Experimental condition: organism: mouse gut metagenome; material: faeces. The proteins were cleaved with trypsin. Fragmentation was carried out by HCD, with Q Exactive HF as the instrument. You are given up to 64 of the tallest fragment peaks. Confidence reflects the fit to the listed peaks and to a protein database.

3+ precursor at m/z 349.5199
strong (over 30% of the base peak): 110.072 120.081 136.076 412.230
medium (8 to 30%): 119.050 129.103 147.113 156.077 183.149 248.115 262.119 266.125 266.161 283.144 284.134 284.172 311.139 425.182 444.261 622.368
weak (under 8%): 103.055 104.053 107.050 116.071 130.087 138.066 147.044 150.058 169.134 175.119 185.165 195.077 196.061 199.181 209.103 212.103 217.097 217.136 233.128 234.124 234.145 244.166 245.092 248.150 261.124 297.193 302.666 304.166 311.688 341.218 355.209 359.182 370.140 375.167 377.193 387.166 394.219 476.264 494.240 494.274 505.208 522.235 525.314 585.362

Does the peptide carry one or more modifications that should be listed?
Negative.

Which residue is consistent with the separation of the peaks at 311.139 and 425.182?
The match is asparagine (N): gap 114.043, residue mass 114.043.

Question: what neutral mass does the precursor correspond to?
From (m/z − 1.00728) × 3 we get 1045.538 Da.

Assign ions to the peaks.
147.11 [y1 +K] | 284.17 [y2 +H] | 355.21 [y3 +A] | 412.23 [y4 +G] | 525.31 [y5 +I] | 622.37 [y6 +P] | 311.69 [y6 2+] | 311.14 [b2 +YF] | 425.18 [b3 +N] | 522.24 [b4 +P] | 129.10 [y1-H2O] | 130.09 [y1-NH3] | 266.16 [y2-H2O] | 394.22 [y4-H2O] | 505.21 [b4-NH3] | 283.14 [a2] | 494.24 [a4] | 209.10 [internal AH] | 212.10 [internal NP] | 234.12 [internal FN-CO] | 262.12 [internal FN] | 266.13 [internal GAH] | 476.26 [internal PIGAH] | 110.07 [immonium H] | 120.08 [immonium F] | 136.08 [immonium Y]

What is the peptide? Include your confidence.
YFNPIGAHK
P(correct): 99%

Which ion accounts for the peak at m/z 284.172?
m/z 284.172 = y2; the last 2 residues (HK), charge 1+.

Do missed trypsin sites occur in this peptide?
The peptide contains none.

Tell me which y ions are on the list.
y1, y2, y3, y4, y5 and y6.